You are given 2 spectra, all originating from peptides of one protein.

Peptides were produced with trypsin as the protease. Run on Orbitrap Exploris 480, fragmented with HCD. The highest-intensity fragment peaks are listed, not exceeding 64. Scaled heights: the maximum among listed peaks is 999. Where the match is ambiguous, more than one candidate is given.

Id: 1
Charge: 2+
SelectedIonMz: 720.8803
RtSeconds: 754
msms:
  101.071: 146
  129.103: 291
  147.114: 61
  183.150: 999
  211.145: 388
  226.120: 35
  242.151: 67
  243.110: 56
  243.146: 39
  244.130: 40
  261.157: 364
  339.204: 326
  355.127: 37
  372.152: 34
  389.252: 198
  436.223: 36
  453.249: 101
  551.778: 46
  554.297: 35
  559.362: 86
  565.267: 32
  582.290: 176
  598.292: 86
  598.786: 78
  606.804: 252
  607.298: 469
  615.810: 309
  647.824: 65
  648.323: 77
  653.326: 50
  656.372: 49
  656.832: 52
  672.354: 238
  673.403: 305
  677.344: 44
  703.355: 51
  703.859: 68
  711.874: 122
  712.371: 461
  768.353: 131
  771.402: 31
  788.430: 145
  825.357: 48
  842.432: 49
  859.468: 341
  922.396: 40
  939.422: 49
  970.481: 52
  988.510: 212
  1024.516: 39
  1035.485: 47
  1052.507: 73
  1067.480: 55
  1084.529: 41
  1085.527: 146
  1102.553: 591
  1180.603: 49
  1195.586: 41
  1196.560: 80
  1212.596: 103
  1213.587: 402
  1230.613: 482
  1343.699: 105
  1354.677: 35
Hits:
* PIQNEADNGLKNK (99%)
Matched peaks: Q immonium = 101.07 | y1-H2O = 129.10 | y1 = 147.11 | a2 = 183.15 | b2 = 211.15 | internal IQ = 242.15 | internal QN = 243.11 | y2-H2O = 243.15 | y2-NH3 = 244.13 | y2 = 261.16 | b3 = 339.20 | internal QNE = 372.15 | y3 = 389.25 | b4-NH3 = 436.22 | b4 = 453.25 | y10++ = 551.78 | a5 = 554.30 | y5 = 559.36 | b5-NH3 = 565.27 | b5 = 582.29 | y11-H2O++ = 606.80 | y11-NH3++ = 607.30 | y11++ = 615.81 | b12++ = 647.82 | b12++ iso1 = 648.32 | b6 = 653.33 | y6-NH3 = 656.37 | y12++ = 672.35 | y6 = 673.40 | p-H2O++ = 711.87 | p-NH3++ = 712.37 | b7 = 768.35 | y7-NH3 = 771.40 | y7 = 788.43 | y8 = 859.47 | b9-NH3 = 922.40 | b9 = 939.42 | y9 = 988.51 | a10 = 1024.52 | b10-NH3 = 1035.49 | b10 = 1052.51 | y10-NH3 = 1085.53 | y10 = 1102.55 | b11 = 1180.60 | y11-H2O = 1212.60 | y11-NH3 = 1213.59 | y11 = 1230.61 | y12 = 1343.70

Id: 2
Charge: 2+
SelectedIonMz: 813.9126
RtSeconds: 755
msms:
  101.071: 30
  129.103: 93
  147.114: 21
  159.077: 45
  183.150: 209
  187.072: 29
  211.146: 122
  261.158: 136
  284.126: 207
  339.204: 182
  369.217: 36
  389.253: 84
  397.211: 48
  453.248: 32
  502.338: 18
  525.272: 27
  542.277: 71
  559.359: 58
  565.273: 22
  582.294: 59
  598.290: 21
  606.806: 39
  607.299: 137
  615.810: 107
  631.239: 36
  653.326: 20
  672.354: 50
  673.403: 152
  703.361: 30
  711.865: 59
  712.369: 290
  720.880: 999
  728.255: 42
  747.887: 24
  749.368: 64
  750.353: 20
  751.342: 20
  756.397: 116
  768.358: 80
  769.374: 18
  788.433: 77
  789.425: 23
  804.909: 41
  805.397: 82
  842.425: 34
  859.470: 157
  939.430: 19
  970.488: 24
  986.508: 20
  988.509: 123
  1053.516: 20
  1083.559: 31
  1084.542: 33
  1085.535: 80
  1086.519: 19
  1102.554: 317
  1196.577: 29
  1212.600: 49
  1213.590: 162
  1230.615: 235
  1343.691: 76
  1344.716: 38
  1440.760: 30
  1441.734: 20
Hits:
* DAPIQNEADNGLKNK (99%)
Matched peaks: Q immonium = 101.07 | y1-H2O = 129.10 | y1 = 147.11 | a2 = 159.08 | internal PI-CO = 183.15 | b2 = 187.07 | internal PI = 211.15 | y2 = 261.16 | b3 = 284.13 | internal PIQ = 339.20 | a4 = 369.22 | y3 = 389.25 | b4 = 397.21 | internal PIQN = 453.25 | y4 = 502.34 | b5 = 525.27 | y5 = 559.36 | internal PIQNE = 582.29 | y11-H2O++ = 606.81 | y11-NH3++ = 607.30 | y11++ = 615.81 | internal PIQNEA = 653.33 | y12++ = 672.35 | y6 = 673.40 | y13-NH3++ = 712.37 | y13++ = 720.88 | y14-NH3++ = 747.89 | b7-H2O = 750.35 | y14++ = 756.40 | b7 = 768.36 | y7 = 788.43 | p-H2O++ = 804.91 | p-NH3++ = 805.40 | y8 = 859.47 | y9 = 988.51 | y10-H2O = 1084.54 | y10-NH3 = 1085.54 | y10 = 1102.55 | y11-H2O = 1212.60 | y11-NH3 = 1213.59 | y11 = 1230.62 | y12 = 1343.69 | y13 = 1440.76

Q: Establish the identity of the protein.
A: Peptidyl-prolyl cis-trans isomerase (C3Y92_08645, A0A4P6I0N0, Solidesulfovibrio carbinolicus).

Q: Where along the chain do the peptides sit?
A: DAPIQNEADNGLKNK (102-116), PIQNEADNGLKNK (104-116).

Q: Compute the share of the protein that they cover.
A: 15 of 202 residues (7%).